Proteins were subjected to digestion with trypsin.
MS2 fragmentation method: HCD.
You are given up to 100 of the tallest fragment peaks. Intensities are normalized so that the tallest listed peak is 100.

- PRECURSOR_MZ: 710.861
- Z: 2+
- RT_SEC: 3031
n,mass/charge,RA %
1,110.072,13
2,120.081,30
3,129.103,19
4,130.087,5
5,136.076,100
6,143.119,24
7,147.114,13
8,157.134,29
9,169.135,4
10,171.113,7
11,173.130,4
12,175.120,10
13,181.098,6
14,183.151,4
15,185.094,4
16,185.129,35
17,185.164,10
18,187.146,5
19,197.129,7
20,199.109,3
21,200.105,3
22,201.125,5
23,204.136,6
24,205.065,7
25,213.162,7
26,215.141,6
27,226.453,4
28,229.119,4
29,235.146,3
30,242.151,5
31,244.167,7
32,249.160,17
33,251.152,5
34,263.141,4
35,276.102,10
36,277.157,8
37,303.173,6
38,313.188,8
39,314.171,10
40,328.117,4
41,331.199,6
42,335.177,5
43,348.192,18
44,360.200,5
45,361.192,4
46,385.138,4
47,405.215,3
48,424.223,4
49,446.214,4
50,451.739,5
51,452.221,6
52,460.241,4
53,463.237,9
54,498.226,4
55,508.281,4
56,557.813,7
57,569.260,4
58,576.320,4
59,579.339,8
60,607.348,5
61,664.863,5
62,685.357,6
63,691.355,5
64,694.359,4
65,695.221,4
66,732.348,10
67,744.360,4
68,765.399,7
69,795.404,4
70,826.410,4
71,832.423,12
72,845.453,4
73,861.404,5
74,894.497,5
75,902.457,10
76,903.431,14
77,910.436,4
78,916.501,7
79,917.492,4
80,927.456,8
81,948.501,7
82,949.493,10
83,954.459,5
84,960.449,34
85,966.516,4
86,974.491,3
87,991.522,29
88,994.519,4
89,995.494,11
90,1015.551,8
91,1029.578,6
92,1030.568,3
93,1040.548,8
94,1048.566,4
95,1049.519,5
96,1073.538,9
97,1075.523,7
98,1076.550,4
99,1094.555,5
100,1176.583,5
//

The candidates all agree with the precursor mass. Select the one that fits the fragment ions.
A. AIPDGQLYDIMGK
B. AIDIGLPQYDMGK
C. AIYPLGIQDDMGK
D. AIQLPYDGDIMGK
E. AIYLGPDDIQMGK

E

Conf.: 0.99
Identified fragments:
ion	m/z
y1-H2O	129.103
y1-NH3	130.087
imm(Y)	136.076
y1	147.114
a2	157.134
b2	185.129
y2	204.136
internal PDD	328.117
y3	335.177
b3	348.192
internal GPDD	385.138
y4-NH3	446.214
y8++	452.221
y4	463.237
internal PDDIQ	569.260
y5	576.320
y6	691.355
y8	903.431
y9	960.449
y10	1073.538